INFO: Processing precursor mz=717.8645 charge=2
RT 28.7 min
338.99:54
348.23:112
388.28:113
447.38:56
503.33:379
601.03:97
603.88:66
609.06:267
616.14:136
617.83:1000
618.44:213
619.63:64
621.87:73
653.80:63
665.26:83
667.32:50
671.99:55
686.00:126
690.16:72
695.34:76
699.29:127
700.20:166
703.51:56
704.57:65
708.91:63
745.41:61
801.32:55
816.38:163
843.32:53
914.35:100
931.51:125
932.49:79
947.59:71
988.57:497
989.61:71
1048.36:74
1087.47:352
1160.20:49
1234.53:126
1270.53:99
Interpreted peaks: b3+ (348.23), y3+ (388.28), b4+ (447.38), y4+ (503.33), y11-H2O++ (609.06), y5+ (616.14), y11++ (617.83), y12++ (667.32), b7+ (690.16), p-H2O++ (708.91), y6+ (745.41), b8-H2O+ (801.32), y7+ (816.38), b9-H2O+ or y8-NH3+ (914.35), y8+ (931.51), y9+ (988.57), y9+ 13C (989.61), y10+ (1087.47), y11+ (1234.53), b12-H2O+ (1270.53)
Best hit: TVM[Oxidation]VGDAEIDLQK
Confidence in the match: 0.99
Alternatives: none
Matched intensity: 69% | Backbone bonds with an ion: 10 of 12 | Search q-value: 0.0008 | From protein: Nuclear migration protein nudC (Tb07.5F10.150, Q57UQ9) | Position in protein: 222-234 | Organism: Trypanosoma brucei | Order not shown by the fragments: L11-K13

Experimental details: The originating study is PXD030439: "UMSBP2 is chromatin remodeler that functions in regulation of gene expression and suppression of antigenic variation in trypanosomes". The analysed material came from Trypanosoma brucei. Recorded for this sample: material: cell lysate; treatment: affinity pull-down with TbUMSBP2 bait; extract: high-salt eluate, SDS-PAGE gel band, tryptic digest. Cleaved with trypsin. The spectra come from LTQ Orbitrap, and fragmentation was by CID. Fragment m/z values are accurate only to about 0.5.